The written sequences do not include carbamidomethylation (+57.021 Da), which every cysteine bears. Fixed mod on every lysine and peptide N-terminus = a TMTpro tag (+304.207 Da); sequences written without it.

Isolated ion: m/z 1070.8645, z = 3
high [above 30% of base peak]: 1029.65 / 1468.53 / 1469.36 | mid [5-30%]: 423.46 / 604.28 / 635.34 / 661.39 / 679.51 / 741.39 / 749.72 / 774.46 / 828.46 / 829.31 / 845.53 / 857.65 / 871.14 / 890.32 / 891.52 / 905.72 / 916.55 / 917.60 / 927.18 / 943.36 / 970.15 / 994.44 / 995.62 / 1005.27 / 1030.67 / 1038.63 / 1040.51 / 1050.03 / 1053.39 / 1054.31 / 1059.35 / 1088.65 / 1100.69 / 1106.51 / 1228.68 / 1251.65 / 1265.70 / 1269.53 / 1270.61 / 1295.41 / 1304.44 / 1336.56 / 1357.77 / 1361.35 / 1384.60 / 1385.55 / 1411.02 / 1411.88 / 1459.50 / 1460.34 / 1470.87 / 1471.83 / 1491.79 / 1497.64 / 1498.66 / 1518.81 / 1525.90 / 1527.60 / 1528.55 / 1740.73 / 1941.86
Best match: VEQIAAIAQELNELDYYDSHNVN(deam)TR [80%]; alternatively VEQIAAIAQELNELDYYDSHN(deam)VNTR [15%]
The site of the modification is ambiguous.
Protein's organism: Homo sapiens | Measured neutral mass: 3209.572 Da
Matched peaks for the first candidate:
y5: 604.28
y10 2+: 635.34
b3: 661.39
b10 2+: 679.51
y6: 741.39
b4: 774.46
y7: 828.46
y7 13C: 829.31
b5: 845.53
b13 2+: 857.65
y14 2+: 871.14
b6: 916.55
b6 13C: 917.60
y8: 943.36
b7: 1029.65
b7 13C: 1030.67
b16 2+: 1053.39
b8: 1100.69
y9: 1106.51
b9: 1228.68
y10-H2O: 1251.65
y10: 1269.53
y10 13C: 1270.61
b20-H2O 2+: 1295.41
b20 2+: 1304.44
b10: 1357.77
b21 2+: 1361.35
y11: 1384.60
y11 13C: 1385.55
b22 2+: 1411.02
b23-H2O 2+: 1459.50
b23 2+: 1468.53
b11: 1470.87
b11 13C: 1471.83
y12: 1497.64
y12 13C: 1498.66
b24 2+: 1518.81
y14: 1740.73

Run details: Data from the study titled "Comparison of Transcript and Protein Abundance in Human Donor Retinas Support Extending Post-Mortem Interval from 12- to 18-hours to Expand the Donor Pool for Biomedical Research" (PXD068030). The sample was taken from Homo sapiens. Retina punches were lysed in SDS/TEAB by bead beating and sonication, then S-Trap trypsin digested and TMTpro 16-plex labelled. The mixture was split into 20 online high-pH fractions, then run on low-pH 140-min RP LC on an Orbitrap Eclipse with SPS-MS3. Sample details: material: retina (macular punch inferior to fovea); mixed in multiplex: post-mortem interval 12 h and 18 h, 7 donors; fraction: high pH fraction 25% acetonitrile. Proteins were subjected to digestion with trypsin. Fragmentation by CID; spectra measured on Orbitrap Eclipse. Expect fragment mass errors of up to 0.5 m/z.